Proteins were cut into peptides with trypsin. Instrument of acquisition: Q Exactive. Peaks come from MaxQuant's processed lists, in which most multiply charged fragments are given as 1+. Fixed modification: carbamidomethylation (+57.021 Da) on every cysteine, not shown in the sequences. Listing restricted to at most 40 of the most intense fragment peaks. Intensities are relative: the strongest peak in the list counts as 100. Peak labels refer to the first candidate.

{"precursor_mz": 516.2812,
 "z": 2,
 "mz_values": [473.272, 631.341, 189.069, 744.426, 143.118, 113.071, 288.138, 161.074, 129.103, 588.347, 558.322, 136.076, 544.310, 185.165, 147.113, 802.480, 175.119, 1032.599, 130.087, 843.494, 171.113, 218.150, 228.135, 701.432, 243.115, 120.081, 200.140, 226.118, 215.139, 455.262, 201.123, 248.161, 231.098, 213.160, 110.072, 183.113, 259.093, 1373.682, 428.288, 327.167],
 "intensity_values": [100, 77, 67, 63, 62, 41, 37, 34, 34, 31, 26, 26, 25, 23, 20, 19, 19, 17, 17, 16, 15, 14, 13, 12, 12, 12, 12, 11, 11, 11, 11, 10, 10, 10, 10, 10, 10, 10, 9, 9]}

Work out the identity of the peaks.
473.272: y5 | 631.341: y7 | 189.069: b2 | 744.426: y8 | 288.138: b3 | 161.074: a2 | 129.103: y1-H2O | 544.310: y6 | 185.165: internal-VL-CO | 147.113: y1 | 130.087: y1-NH3 | 843.494: y9 | 228.135: y5-H2O^2 | 226.118: internal-APG | 455.262: y5-H2O | 201.123: internal-LS | 248.161: y2 | 213.160: internal-VL | 183.113: internal-LS-H2O | 327.167: internal-PGAT

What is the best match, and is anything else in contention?
GMVLSAPGATK
Match confidence: 99%

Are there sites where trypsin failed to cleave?
Zero missed sites.

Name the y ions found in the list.
y1, y2, y5, y6, y7, y8 and y9.